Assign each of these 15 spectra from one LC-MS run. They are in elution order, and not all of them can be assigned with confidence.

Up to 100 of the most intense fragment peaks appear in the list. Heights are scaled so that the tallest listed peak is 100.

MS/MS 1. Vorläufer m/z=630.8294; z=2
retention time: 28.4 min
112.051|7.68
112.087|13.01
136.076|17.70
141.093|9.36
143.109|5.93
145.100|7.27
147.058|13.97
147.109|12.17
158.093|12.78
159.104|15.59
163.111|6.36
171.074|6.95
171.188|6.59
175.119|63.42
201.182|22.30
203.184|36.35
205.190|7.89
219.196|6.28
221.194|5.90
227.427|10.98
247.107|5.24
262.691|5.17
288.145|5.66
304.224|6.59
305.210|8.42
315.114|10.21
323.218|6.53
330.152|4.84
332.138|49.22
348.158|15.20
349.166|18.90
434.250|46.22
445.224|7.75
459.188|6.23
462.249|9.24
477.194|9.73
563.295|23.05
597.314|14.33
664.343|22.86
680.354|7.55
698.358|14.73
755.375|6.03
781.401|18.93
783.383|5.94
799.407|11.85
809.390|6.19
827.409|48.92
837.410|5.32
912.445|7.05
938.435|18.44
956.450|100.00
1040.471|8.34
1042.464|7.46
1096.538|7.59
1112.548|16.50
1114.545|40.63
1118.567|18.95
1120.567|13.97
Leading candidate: (itraq8)-EYTTIC(pam)R 0.90
Labelled peaks: 112.087 (Imm-R-NH3), 136.076 (Imm-Y), 158.093 (y1-NH3), 175.119 (y1), 305.210 (whole tag), 332.138 (y2-NH3), 349.166 (y2), 434.250 (b1), 445.224 (y3-NH3), 462.249 (y3), 563.295 (y4), 597.314 (b2), 664.343 (y5), 680.354 (b3-H2O), 698.358 (b3), 781.401 (b4-H2O), 799.407 (b4), 809.390 (y6-H2O), 827.409 (y6)

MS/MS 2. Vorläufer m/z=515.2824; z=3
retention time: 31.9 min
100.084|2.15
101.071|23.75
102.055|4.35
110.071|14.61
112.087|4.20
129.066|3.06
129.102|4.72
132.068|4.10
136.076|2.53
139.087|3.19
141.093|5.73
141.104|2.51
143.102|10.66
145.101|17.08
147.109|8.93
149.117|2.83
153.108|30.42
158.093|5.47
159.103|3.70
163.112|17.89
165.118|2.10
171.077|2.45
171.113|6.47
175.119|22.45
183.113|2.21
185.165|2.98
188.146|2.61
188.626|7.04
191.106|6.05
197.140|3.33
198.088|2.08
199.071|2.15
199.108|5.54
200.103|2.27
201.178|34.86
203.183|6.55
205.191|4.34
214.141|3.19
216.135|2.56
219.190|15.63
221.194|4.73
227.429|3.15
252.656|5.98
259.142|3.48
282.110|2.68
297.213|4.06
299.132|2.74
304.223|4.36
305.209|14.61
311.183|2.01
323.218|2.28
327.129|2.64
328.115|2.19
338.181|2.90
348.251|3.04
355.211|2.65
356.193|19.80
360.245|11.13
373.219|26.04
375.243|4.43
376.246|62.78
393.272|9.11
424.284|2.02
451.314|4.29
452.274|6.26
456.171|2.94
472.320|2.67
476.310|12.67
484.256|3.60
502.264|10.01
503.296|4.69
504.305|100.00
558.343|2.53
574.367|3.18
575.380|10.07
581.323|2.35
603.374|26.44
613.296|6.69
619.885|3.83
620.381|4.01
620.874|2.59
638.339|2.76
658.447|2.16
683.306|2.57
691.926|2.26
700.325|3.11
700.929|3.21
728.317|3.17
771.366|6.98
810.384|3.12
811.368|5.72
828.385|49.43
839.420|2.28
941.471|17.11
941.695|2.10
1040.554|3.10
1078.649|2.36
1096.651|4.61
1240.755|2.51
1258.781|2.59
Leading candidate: (itraq8)-AQVLGASE(-h2o)EPTR 0.50; alternatively (itraq8)-AQVLGAS(-h2o)EEPTR 0.35
Localization is not certain.
Labelled peaks for the leading candidate: 101.071 (Imm-Q), 102.055 (Imm-E), 112.087 (Imm-R-NH3), 129.066 (int GA), 158.093 (y1-NH3), 171.077 (int SE(-h2o)-CO), 171.113 (int LG), 175.119 (y1), 199.071 (int SE(-h2o)), 199.108 (int PT), 259.142 (y2-NH3), 327.129 (int GASE(-h2o)), 328.115 (int SE(-h2o)E), 348.251 (a1), 355.211 (y3-H2O), 356.193 (y3-NH3), 373.219 (y3), 376.246 (b1), 476.310 (a2), 484.256 (y4-H2O), 502.264 (y4), 504.305 (b2), 575.380 (a3), 603.374 (b3), 613.296 (y5), 683.306 (y6-NH3), 700.325 (y6), 771.366 (y7), 810.384 (y8-H2O), 811.368 (y8-NH3), 828.385 (y8), 941.471 (y9), 1040.554 (y10)

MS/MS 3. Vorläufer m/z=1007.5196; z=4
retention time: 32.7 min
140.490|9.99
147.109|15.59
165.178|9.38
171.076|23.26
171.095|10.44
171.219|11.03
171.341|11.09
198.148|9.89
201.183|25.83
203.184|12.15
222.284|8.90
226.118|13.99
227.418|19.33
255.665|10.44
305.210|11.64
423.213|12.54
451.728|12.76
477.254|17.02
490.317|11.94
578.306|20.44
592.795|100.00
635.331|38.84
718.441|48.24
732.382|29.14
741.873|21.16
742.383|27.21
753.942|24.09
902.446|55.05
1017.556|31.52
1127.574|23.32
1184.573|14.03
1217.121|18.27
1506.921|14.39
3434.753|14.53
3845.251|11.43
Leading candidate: (itraq8)-GDTGPP(ox)GPQGLQGLP(ox)GTSGPP(ox)GENGK(itraq8)P(ox)GEP(ox)GPK(itraq8) 0.30
Labelled peaks: 171.076 (int P(ox)G), 226.118 (int PQ), 305.210 (whole tag), 477.254 (b2), 578.306 (b3), 635.331 (b4), 718.441 (y4), 732.382 (b5), 753.942 (y9(2+)), 902.446 (b7), 1017.556 (y7), 1127.574 (b9), 1184.573 (b10)

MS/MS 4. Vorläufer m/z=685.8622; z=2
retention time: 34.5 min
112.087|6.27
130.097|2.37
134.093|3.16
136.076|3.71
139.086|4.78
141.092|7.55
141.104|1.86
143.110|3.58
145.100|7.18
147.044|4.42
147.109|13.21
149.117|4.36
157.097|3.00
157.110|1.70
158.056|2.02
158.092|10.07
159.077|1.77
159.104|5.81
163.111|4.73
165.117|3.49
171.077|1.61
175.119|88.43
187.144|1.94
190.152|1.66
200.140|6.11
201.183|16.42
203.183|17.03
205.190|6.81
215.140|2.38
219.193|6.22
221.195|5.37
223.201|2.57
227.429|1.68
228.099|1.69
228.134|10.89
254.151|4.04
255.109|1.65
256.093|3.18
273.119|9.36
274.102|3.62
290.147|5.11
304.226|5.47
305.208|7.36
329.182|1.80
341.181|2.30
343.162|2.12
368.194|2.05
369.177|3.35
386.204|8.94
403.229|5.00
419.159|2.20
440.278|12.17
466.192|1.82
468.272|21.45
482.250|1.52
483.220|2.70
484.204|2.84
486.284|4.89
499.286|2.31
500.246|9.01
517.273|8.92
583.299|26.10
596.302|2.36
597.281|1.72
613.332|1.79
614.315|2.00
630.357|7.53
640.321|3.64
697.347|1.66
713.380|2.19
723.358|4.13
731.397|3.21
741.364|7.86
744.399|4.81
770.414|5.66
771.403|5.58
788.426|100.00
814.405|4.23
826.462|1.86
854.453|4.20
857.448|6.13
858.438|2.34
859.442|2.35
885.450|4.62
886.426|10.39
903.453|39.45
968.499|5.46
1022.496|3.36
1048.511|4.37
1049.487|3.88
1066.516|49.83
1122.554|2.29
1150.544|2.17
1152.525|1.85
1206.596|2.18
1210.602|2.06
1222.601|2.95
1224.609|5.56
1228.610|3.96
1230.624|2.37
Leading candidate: (itraq8)-YN(deam)GTLNLDR 0.99
Labelled peaks: 112.087 (Imm-R-NH3), 136.076 (Imm-Y), 158.092 (y1-NH3), 159.077 (int GT), 175.119 (y1), 187.144 (int TL-CO), 200.140 (int LN-CO), 215.140 (int TL), 228.134 (int LN), 256.093 (int N(deam)GT-H2O), 273.119 (y2-NH3), 274.102 (int N(deam)GT), 290.147 (y2), 329.182 (int TLN), 343.162 (int NLD), 386.204 (y3-NH3), 403.229 (y3), 440.278 (a1), 468.272 (b1), 500.246 (y4-NH3), 517.273 (y4), 583.299 (b2), 613.332 (y5-NH3), 630.357 (y5), 640.321 (b3), 713.380 (a4), 723.358 (b4-H2O), 731.397 (y6), 741.364 (b4), 770.414 (y7-H2O), 771.403 (y7-NH3), 788.426 (y7), 826.462 (a5), 854.453 (b5), 885.450 (y8-H2O), 886.426 (y8-NH3), 903.453 (y8), 968.499 (b6)

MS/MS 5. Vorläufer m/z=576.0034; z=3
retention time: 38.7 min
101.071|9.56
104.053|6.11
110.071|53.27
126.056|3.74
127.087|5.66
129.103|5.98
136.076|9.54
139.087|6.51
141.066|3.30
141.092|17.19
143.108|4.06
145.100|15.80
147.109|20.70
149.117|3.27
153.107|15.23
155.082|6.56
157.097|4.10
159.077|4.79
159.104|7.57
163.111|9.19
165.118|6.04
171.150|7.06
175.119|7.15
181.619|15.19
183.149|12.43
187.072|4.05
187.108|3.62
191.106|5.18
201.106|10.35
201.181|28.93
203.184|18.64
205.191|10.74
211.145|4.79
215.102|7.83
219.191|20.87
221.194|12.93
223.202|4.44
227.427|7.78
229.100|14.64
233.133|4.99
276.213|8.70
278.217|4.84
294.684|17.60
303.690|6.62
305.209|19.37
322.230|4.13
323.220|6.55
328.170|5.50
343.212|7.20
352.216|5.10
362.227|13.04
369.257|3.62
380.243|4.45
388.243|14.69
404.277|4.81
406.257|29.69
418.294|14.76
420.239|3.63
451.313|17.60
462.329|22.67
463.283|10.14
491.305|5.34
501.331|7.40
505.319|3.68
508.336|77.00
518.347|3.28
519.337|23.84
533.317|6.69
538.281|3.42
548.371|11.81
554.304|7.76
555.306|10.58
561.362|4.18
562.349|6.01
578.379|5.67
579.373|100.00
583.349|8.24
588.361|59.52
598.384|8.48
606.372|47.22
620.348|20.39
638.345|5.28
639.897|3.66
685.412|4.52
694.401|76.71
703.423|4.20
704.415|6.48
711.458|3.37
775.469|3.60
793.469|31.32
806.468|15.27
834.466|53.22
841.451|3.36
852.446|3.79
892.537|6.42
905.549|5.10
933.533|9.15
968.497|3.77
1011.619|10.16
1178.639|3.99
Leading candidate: unidentified

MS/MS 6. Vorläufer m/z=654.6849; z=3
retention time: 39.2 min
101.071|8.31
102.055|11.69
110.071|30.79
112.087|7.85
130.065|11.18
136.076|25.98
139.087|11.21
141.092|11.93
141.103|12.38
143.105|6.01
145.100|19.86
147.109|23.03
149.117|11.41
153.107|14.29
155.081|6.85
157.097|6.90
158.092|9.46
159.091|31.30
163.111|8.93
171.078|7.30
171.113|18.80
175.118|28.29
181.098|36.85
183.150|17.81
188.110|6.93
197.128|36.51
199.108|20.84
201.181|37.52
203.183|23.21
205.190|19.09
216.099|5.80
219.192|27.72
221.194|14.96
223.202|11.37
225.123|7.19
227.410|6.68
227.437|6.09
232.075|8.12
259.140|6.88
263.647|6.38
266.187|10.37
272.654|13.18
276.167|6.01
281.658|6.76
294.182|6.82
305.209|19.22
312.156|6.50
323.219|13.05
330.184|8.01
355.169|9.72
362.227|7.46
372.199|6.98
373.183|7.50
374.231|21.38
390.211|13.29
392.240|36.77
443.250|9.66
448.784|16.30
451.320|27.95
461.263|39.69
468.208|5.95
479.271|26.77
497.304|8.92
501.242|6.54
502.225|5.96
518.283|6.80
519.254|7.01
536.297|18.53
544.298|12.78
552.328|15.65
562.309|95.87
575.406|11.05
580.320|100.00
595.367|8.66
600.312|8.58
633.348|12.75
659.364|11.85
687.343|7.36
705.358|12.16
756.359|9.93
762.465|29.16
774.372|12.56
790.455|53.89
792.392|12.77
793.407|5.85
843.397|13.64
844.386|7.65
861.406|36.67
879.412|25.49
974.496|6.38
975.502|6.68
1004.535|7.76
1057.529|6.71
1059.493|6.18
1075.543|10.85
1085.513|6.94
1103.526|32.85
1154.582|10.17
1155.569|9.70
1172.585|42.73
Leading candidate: unassigned

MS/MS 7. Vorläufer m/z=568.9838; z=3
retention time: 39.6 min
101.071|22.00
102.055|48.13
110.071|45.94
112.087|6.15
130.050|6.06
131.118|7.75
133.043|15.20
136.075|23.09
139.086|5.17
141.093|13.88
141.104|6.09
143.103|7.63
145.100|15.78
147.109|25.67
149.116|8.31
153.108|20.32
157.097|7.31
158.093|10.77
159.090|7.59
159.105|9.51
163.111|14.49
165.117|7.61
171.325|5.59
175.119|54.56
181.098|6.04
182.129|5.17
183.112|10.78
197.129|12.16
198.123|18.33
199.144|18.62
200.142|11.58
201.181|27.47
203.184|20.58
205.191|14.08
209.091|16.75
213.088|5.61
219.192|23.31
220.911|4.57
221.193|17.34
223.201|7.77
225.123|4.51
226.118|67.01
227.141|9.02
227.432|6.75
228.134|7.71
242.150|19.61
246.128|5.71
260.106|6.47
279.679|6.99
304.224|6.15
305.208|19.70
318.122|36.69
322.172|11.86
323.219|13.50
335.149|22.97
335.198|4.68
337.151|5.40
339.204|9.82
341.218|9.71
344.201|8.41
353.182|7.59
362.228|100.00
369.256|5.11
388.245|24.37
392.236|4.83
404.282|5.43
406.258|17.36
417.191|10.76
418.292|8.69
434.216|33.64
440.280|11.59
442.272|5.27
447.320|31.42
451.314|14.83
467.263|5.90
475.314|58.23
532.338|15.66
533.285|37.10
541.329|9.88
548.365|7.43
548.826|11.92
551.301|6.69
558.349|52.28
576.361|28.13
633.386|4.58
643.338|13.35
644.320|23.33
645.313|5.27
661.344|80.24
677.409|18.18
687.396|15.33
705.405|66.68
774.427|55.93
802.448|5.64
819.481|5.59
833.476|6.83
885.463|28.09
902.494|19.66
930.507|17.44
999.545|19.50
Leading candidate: (itraq8)-GLTEPQIQVVC(cam)R as its M+1 isotope 0.99
Labelled peaks: 101.071 (Imm-Q), 102.055 (Imm-E), 112.087 (Imm-R-NH3), 133.043 (Imm-C(cam)), 158.093 (y1-NH3), 175.119 (y1), 198.123 (int PQ-CO), 199.144 (int VV), 226.118 (int PQ), 228.134 (int QV), 242.150 (int QI), 260.106 (int VC(cam)), 318.122 (y2-NH3), 335.149 (y2), 339.204 (int PQI), 341.218 (int IQV), 362.228 (b1), 417.191 (y3-NH3), 434.216 (y3), 447.320 (a2), 467.263 (int PQIQ), 475.314 (b2), 533.285 (y4), 548.365 (a3), 558.349 (b3-H2O), 576.361 (b3), 644.320 (y5-NH3), 661.344 (y5), 677.409 (a4), 687.396 (b4-H2O), 705.405 (b4), 774.427 (y6), 802.448 (b5), 885.463 (y7-NH3), 902.494 (y7), 930.507 (b6), 999.545 (y8)

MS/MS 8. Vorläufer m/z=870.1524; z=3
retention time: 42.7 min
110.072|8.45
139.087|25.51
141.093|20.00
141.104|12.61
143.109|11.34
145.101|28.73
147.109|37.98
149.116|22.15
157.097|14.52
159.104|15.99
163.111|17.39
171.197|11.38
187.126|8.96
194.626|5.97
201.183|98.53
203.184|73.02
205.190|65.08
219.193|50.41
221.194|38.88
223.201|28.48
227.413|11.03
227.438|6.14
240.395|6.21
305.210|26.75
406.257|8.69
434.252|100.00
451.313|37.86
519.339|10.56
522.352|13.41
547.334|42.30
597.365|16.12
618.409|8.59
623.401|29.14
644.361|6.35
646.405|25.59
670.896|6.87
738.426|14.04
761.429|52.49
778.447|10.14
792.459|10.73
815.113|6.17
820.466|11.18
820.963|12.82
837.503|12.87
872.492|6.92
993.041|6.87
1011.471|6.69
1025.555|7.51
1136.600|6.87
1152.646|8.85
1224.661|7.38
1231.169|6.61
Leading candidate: (itraq8)-ELVDK(itraq8)FN(deam)QGMVDTAK(itraq8) 0.40; alternatively (itraq8)-ELVDK(itraq8)FNQGMVDTAK(itraq8) as its M+1 isotope 0.35; alternatively (itraq8)-ELVDK(itraq8)FNQ(deam)GMVDTAK(itraq8) 0.10
A deamidated peptide is hard to tell from a heavier isotope of the unmodified one.
Labelled peaks for the leading candidate: 305.210 (whole tag), 406.257 (a1), 434.252 (b1), 451.313 (y1), 519.339 (a2), 522.352 (y2), 547.334 (b2), 597.365 (b5(2+)), 618.409 (a3), 623.401 (y3), 646.405 (b3), 670.896 (b6(2+)), 738.426 (y4), 761.429 (b4), 792.459 (b8(2+)), 820.466 (y5-NH3), 820.963 (b9(2+)), 837.503 (y5), 1025.555 (y7), 1136.600 (y8-NH3)

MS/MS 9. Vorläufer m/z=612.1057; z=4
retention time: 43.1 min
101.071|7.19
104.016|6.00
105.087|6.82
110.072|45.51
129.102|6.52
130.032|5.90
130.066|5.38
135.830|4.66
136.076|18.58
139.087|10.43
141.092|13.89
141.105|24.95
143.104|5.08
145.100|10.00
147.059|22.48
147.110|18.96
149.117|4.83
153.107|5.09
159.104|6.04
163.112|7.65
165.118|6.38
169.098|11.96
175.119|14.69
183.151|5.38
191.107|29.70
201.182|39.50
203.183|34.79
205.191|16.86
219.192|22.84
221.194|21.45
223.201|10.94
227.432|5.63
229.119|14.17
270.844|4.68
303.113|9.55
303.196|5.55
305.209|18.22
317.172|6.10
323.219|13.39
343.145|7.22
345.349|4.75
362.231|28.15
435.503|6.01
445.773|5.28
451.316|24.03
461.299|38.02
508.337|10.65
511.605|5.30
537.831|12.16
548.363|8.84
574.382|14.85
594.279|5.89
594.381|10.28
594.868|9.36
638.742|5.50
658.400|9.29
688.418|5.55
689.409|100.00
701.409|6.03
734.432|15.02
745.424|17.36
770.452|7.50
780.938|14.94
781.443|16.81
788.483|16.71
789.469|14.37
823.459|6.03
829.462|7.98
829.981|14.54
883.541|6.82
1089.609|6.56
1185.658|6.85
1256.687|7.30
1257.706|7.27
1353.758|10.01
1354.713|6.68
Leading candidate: (itraq8)-GVLDVPAC(pam)QIAIRPEGK(itraq8) 0.90
Labelled peaks: 101.071 (Imm-Q), 305.209 (whole tag), 362.231 (b1), 445.773 (y5(2+)), 451.316 (y1), 461.299 (b2), 508.337 (y2), 537.831 (y7(2+)), 574.382 (b3), 594.381 (y8(2+)), 658.400 (y9(2+)), 689.409 (b4), 734.432 (y4), 745.424 (y10(2+)), 780.938 (y11(2+)), 781.443 (y11(2+)+i), 788.483 (b5), 829.462 (y12(2+)), 1353.758 (b10-H2O), 1354.713 (b10-NH3)

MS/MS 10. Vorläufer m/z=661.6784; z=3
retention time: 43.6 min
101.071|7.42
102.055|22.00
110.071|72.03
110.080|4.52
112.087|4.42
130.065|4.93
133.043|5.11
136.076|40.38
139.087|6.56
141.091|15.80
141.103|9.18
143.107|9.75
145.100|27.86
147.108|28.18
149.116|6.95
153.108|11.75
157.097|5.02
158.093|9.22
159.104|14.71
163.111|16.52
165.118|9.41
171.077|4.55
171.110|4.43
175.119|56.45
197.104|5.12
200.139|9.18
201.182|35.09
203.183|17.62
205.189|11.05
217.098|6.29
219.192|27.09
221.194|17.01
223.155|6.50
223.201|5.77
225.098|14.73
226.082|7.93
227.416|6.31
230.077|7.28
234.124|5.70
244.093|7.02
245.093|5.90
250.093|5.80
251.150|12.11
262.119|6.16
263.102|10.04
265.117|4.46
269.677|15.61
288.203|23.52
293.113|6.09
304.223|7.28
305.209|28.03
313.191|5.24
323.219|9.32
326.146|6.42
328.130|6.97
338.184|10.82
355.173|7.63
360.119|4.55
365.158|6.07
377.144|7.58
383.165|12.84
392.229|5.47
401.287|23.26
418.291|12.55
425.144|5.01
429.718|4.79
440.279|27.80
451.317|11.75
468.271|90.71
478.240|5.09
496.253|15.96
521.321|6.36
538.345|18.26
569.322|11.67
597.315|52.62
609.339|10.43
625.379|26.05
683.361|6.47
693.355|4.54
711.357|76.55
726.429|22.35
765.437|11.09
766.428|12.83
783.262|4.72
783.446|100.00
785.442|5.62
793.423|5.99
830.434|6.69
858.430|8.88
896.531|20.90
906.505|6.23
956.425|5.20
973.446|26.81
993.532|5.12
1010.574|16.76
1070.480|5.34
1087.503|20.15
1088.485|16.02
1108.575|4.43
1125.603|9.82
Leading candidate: (itraq8)-YENFN(deam)NLGTSHLLR 0.99
Labelled peaks: 102.055 (Imm-E), 110.071 (Imm-H), 112.087 (Imm-R-NH3), 136.076 (Imm-Y), 158.093 (y1-NH3), 175.119 (y1), 197.104 (int SH-CO), 223.155 (int HL-CO), 225.098 (int SH), 226.082 (int EN-H2O), 230.077 (int N(deam)N), 234.124 (int NF-CO), 244.093 (int EN), 251.150 (int HL), 262.119 (int NF), 263.102 (int FN(deam)), 269.677 (y4(2+)), 288.203 (y2), 313.191 (y5(2+)), 326.146 (int TSH), 338.184 (int SHL), 377.144 (int NFN(deam)), 383.165 (int GTSH), 392.229 (y7(2+)), 401.287 (y3), 440.279 (a1), 468.271 (b1), 521.321 (y4-NH3), 538.345 (y4), 569.322 (a2), 597.315 (b2), 625.379 (y5), 683.361 (a3), 693.355 (b3-H2O), 711.357 (b3), 726.429 (y6), 765.437 (y7-H2O), 766.428 (y7-NH3), 783.446 (y7), 830.434 (a4), 858.430 (b4), 896.531 (y8), 956.425 (b5-NH3), 973.446 (b5), 1010.574 (y9), 1070.480 (b6-NH3), 1087.503 (b6), 1108.575 (y10-NH3), 1125.603 (y10)

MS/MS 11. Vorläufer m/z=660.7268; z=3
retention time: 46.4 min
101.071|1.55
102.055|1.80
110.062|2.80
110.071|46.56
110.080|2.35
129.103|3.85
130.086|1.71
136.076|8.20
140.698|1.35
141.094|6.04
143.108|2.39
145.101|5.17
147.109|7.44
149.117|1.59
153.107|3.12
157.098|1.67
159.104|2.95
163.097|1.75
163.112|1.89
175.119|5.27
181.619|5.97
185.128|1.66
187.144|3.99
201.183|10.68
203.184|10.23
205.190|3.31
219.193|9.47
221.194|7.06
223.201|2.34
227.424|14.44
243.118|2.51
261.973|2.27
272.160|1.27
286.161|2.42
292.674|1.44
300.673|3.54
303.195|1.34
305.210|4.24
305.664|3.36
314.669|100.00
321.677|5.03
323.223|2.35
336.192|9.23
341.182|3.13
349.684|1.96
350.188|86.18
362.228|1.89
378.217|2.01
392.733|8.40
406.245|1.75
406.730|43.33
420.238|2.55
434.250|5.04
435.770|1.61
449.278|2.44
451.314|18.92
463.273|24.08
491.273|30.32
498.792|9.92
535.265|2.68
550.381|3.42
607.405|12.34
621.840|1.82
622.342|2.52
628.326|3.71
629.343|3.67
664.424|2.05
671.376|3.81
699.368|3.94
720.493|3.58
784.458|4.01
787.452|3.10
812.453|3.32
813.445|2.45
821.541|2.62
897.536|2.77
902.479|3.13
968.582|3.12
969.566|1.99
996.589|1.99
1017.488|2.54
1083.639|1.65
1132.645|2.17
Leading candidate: (itraq8)-E(cam)HALLAYTLGVK(itraq8) 0.60; alternatively (itraq8)-EH(cam)ALLAYTLGVK(itraq8) 0.15
Localization is not certain.
Labelled peaks for the leading candidate: 110.071 (Imm-H), 129.103 (int GV-CO), 136.076 (Imm-Y), 157.098 (int GV), 185.128 (int AL), 272.160 (int TLG), 305.210 (whole tag), 305.664 (b2-H2O(2+)), 314.669 (b2(2+)), 341.182 (b3-H2O(2+)), 350.188 (b3(2+)), 406.730 (b4(2+)), 451.314 (y1), 463.273 (b5(2+)), 491.273 (b1), 498.792 (b6(2+)), 550.381 (y2), 607.405 (y3), 621.840 (b8-H2O(2+)), 622.342 (b8-H2O(2+)+i), 628.326 (b2), 671.376 (a3), 699.368 (b3), 720.493 (y4), 784.458 (a4), 812.453 (b4), 821.541 (y5), 968.582 (a6), 996.589 (b6)

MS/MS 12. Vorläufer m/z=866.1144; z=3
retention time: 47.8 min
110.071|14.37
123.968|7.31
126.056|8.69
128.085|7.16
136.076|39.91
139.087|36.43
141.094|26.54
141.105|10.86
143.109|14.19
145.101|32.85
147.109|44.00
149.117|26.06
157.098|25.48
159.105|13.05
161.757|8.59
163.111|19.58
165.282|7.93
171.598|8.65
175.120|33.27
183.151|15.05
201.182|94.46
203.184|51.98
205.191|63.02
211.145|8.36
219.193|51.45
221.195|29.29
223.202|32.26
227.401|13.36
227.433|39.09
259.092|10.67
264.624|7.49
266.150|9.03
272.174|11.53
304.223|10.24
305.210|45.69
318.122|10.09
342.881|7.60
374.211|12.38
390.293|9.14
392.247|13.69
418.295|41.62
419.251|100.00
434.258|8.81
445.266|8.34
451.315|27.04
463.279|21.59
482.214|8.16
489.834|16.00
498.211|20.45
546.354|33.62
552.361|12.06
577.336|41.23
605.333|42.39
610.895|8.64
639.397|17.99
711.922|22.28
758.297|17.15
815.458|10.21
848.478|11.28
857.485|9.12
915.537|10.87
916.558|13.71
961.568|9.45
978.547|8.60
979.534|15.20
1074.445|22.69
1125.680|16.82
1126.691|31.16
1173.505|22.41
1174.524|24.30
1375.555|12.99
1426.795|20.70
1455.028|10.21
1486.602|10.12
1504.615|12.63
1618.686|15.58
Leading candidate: (itraq8)-IQK(itraq8)LESDVSTQMEYC(cam)R as its M+1 isotope 0.99
Labelled peaks: 136.076 (Imm-Y), 175.120 (y1), 318.122 (y2-NH3), 418.295 (b1), 489.834 (b3(2+)), 498.211 (y3), 546.354 (b2), 610.895 (b5(2+)), 711.922 (b7(2+)), 758.297 (y5), 1074.445 (y8), 1173.505 (y9), 1375.555 (y11), 1486.602 (y12-H2O), 1504.615 (y12)

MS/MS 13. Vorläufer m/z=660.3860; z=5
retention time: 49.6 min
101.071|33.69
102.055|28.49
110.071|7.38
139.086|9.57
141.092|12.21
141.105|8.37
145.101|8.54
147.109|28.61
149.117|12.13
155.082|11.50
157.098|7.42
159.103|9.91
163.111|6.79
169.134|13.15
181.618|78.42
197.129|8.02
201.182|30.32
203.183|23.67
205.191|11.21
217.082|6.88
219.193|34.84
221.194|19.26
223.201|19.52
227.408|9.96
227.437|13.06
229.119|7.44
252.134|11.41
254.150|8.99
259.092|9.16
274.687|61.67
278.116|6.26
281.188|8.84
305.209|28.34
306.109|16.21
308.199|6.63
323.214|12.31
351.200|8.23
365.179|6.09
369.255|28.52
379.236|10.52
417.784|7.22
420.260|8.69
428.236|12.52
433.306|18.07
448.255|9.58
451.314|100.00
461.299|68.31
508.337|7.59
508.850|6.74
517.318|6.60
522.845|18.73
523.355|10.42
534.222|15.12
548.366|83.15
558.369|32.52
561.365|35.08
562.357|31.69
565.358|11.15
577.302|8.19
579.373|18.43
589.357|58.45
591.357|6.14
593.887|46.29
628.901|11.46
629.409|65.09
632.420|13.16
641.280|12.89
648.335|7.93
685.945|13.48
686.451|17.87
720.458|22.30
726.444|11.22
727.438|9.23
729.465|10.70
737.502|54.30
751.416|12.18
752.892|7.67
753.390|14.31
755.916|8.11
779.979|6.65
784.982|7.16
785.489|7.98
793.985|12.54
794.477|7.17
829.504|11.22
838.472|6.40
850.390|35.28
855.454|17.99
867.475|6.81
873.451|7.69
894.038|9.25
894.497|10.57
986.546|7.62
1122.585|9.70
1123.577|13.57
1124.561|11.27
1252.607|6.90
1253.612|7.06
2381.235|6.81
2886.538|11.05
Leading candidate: (itraq8)-K(itraq8)PPLAAALSEAEPPGPVEASDLPK(itraq8) as its M+1 isotope 0.99
Labelled peaks: 102.055 (Imm-E), 252.134 (int PPG), 254.150 (int GPV), 274.687 (y2(2+)), 305.209 (whole tag), 351.200 (int PGPV), 369.255 (b1(2+)), 417.784 (b2(2+)), 433.306 (y1-H2O), 448.255 (int PPGPV), 451.314 (y1), 522.845 (b4(2+)), 548.366 (y2), 558.369 (b5(2+)), 593.887 (b6(2+)), 629.409 (b7(2+)), 685.945 (b8(2+)), 686.451 (b8(2+)+i), 720.458 (b9-H2O(2+)), 729.465 (b9(2+)), 737.502 (b1), 755.916 (y12(2+)), 784.982 (b10-H2O(2+)), 785.489 (b10-H2O(2+)+i), 793.985 (b10(2+)), 829.504 (b11(2+)), 894.038 (b12(2+))

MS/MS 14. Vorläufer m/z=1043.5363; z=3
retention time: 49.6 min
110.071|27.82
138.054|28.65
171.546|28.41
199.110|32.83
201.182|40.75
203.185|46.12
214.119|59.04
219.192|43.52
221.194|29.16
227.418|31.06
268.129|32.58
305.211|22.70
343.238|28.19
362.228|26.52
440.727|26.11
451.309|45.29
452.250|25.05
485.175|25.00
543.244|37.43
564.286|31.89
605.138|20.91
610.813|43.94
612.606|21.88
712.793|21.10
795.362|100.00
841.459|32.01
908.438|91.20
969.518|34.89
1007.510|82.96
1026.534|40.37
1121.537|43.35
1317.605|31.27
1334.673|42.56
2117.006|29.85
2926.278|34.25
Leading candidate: (itraq8)-GSDC(pam)GIVNVNIPTSGAEIGGAFGGEK(itraq8) 0.40
Labelled peaks: 305.211 (whole tag), 362.228 (b1), 451.309 (y1), 564.286 (b3), 795.362 (b5), 841.459 (y5), 908.438 (b6), 969.518 (y7), 1007.510 (b7), 1026.534 (y8), 1121.537 (b8), 1317.605 (b10-NH3), 1334.673 (b10)

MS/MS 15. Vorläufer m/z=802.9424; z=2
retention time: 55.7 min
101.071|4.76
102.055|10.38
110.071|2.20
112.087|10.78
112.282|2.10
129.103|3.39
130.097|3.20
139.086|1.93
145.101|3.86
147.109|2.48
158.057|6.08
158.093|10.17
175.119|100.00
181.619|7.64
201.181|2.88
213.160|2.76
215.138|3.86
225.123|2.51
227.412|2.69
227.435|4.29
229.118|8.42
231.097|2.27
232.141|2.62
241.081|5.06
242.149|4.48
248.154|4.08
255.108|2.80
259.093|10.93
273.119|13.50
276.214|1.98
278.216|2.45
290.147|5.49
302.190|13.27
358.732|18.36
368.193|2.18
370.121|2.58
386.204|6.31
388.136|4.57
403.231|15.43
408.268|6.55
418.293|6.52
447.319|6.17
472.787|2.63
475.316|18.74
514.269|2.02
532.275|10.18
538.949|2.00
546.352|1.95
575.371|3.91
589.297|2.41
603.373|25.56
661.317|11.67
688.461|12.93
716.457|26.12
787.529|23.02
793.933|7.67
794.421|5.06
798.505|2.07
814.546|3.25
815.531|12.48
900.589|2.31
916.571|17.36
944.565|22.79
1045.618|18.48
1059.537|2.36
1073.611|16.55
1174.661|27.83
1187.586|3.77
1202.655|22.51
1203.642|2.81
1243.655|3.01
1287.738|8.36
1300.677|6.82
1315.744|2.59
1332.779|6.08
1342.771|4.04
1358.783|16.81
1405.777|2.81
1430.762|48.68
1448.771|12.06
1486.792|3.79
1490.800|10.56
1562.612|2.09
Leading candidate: unknown

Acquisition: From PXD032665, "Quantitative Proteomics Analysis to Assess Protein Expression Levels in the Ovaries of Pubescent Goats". Origin (species): Capra hircus. Sample conditions: strain: Anhui white goat; material: ovary; itraq mix: prepubertal and pubertal ovaries. The peptides come from proteins digested with trypsin. The peptides were measured on Q Exactive HF.